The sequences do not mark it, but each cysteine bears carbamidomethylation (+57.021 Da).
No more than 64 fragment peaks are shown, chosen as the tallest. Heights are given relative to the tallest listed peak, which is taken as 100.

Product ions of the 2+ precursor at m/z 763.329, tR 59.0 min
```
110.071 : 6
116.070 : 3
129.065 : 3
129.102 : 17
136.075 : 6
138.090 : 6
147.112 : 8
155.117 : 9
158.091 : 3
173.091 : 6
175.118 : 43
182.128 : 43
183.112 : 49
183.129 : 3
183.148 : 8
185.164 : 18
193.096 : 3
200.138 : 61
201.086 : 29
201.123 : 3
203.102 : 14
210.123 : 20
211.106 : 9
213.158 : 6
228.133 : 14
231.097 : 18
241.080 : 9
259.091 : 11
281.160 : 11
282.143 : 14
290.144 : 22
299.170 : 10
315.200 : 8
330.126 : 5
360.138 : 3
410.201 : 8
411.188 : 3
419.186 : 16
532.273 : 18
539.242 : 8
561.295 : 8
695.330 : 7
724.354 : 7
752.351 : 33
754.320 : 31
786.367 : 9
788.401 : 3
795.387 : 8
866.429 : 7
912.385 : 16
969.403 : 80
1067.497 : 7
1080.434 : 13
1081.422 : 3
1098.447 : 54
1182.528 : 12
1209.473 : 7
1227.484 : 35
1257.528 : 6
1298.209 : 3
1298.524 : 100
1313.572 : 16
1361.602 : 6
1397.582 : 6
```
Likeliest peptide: QVAEEGCGYLEDR
Certainty: 90%
Also possible: none in contention
Mods: only the fixed ones; Matched intensity: 71%; Cleavages seen: 12 of 12
Identified fragments: 136.075 (imm(Y)) | 158.091 (y1-NH3) | 173.091 (int. AE-CO) | 175.118 (y1) | 200.138 (a2) | 201.086 (int. AE) | 210.123 (b2-H2O) | 211.106 (b2-NH3) | 228.133 (b2) | 231.097 (int. EE-CO) | 241.080 (int. EE-H2O) | 259.091 (int. EE) | 281.160 (b3-H2O) | 282.143 (b3-NH3) | 290.144 (y2) | 299.170 (b3) | 330.126 (int. AEE) | 410.201 (b4-H2O) | 411.188 (b4-NH3) | 419.186 (y3) | 532.273 (y4) | 539.242 (b5-H2O) | 695.330 (y5) | 752.351 (y6) | 754.320 (precursor-H2O^2+) | 912.385 (y7) | 969.403 (y8) | 1080.434 (y9-H2O) | 1081.422 (y9-NH3) | 1098.447 (y9) | 1209.473 (y10-H2O) | 1227.484 (y10) | 1298.524 (y11) | 1397.582 (y12)

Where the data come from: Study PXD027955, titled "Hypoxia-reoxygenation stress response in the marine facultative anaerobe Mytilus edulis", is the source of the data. Biological source: Mytilus edulis. Digestive gland mitochondria; Pro-Q Diamond phosphoprotein enrichment; short SDS-PAGE, in-gel reduction, alkylation, trypsin digestion, StageTip cleanup; nano-LC reversed phase ESI-MS/MS on Q Exactive Plus, label-free. Conditions of this sample: material: digestive gland mitochondria; extract: phosphoprotein enrichment; treatment: hypoxia-reoxygenation (10 min anoxia, 15 min reoxygenation). The peptides result from digestion with trypsin.